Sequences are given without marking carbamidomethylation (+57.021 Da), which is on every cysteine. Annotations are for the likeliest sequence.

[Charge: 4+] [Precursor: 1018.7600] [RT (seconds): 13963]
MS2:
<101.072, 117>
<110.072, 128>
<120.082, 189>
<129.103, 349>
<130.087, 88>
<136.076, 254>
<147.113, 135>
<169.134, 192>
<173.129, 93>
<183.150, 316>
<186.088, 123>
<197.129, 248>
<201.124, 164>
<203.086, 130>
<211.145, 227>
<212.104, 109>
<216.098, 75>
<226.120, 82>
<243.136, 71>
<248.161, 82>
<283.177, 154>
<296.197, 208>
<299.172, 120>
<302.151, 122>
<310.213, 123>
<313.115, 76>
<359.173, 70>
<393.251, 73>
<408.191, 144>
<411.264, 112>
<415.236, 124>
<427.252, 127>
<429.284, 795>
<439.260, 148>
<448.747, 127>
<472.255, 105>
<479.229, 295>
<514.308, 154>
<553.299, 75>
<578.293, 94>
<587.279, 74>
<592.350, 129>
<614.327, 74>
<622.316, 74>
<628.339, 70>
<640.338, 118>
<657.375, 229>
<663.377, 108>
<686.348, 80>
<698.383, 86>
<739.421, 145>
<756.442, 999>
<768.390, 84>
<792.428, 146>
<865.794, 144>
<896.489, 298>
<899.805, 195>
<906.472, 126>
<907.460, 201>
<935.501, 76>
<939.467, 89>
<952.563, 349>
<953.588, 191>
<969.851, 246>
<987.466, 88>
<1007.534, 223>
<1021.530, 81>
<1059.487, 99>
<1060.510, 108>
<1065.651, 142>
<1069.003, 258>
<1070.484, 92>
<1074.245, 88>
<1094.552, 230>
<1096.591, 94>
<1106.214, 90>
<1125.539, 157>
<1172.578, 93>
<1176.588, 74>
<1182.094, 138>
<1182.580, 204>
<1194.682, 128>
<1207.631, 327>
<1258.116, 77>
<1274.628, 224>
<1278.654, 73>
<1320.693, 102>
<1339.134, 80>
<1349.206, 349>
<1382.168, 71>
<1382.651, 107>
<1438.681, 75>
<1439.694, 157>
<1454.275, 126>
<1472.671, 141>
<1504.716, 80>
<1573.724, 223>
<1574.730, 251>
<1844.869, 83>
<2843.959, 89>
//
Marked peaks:
mz,ion
147.113,y1
429.284,y4
592.350,y5
663.377,y6
792.428,y7
907.460,y8
1472.671,y12
1573.724,y13
1844.869,y16
987.466,y17²⁺
1069.003,y18²⁺
1125.539,y19²⁺
1182.094,y20²⁺
1274.628,y22²⁺
1339.134,y23²⁺
1382.651,y24²⁺
1439.694,y25²⁺
1106.214,y29³⁺
657.375,b6
756.442,b7
427.252,b8²⁺
952.563,b9
1065.651,b10
1194.682,b11
698.383,b13²⁺
129.103,y1-H2O
130.087,y1-NH3
226.120,b2-NH3
640.338,b6-NH3
739.421,b7-NH3
283.177,int PGK
296.197,int VPV
299.172,int GQL
302.151,int PFG
310.213,int LVP
359.173,int NPF
415.236,int PFGL
439.260,int PVLE
514.308,int PFGLV
553.299,int PVLEN
101.072,Imm-Q
120.082,Imm-F
136.076,Imm-Y
1574.730,y13 iso1
What it could be:
- KNPFGLVPVLENSQ(deam)GQLIYESAITCEYLDEAYPGKK: 60%
- KNPFGLVPVLENSQGQLIYESAITCEYLDEAYPGKK picked at isotope +1: 20%
- KNPFGLVPVLENSQGQ(deam)LIYESAITCEYLDEAYPGKK: 10%
- KNPFGLVPVLEN(deam)SQGQLIYESAITCEYLDEAYPGKK: 10%
Protein match: Glutathione S-transferase omega-1 (GSTO1, P78417) | Position in protein: 66-101 | Taxon: Homo sapiens | Measured neutral mass: 4071.011 Da

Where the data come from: This one is from Homo sapiens. Conditions of this sample: material: cells; extract: HLA class I bound peptides (immunoprecipitation); fraction: SCX fraction 3. Which fragmentation method? HCD.